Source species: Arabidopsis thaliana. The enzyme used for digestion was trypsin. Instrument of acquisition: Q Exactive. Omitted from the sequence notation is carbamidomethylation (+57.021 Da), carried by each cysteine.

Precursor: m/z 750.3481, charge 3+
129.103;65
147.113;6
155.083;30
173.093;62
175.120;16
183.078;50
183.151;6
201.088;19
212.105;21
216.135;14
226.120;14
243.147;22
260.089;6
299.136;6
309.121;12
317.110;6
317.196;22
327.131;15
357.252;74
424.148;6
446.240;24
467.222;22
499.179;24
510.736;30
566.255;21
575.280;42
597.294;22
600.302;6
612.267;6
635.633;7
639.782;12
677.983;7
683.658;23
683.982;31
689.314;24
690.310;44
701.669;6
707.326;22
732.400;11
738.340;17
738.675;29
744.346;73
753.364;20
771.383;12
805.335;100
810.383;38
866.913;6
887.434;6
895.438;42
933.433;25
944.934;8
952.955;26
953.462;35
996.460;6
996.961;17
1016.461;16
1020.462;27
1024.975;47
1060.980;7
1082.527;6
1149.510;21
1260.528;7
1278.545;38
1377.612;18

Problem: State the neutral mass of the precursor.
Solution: 2248.022 Da, the result of (m/z minus 1.00728) times 3.

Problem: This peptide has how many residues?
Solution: 21 residues long.

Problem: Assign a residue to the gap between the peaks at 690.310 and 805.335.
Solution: A difference of 115.025 is observed; it matches aspartate (D), residue mass 115.027.

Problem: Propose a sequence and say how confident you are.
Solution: EAGSDGINKVEESKDDEEAAR
Estimated confidence: firm, 99%
Close rivals: none close

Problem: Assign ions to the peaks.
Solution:
- 173.093: a_2
- 175.120: y_1
- 183.078: b_2-H2O
- 201.088: b_2
- 216.135: internal SK
- 243.147: internal NK
- 260.089: internal GSD
- 317.110: internal GSDG
- 317.196: y_3
- 327.131: b_4-H2O
- 446.240: y_4
- 467.222: y_8(2+)
- 499.179: b_6-H2O
- 510.736: y_9(2+)
- 566.255: y_10-H2O(2+)
- 575.280: y_5
- 612.267: b_7-H2O
- 639.782: y_11(2+)
- 683.658: y_19(3+)
- 689.314: y_12(2+)
- 690.310: y_6
- 744.346: parent-H2O(3+)
- 753.364: y_13(2+)
- 805.335: y_7
- 810.383: y_14(2+)
- 866.913: y_15(2+)
- 895.438: y_16(2+)
- 933.433: y_8
- 952.955: y_17(2+)
- 953.462: b_10-H2O
- 996.460: y_18(2+)
- 1016.461: y_19-NH3(2+)
- 1020.462: y_9
- 1024.975: y_19(2+)
- 1082.527: b_11-H2O
- 1149.510: y_10
- 1260.528: y_11-H2O
- 1278.545: y_11
- 1377.612: y_12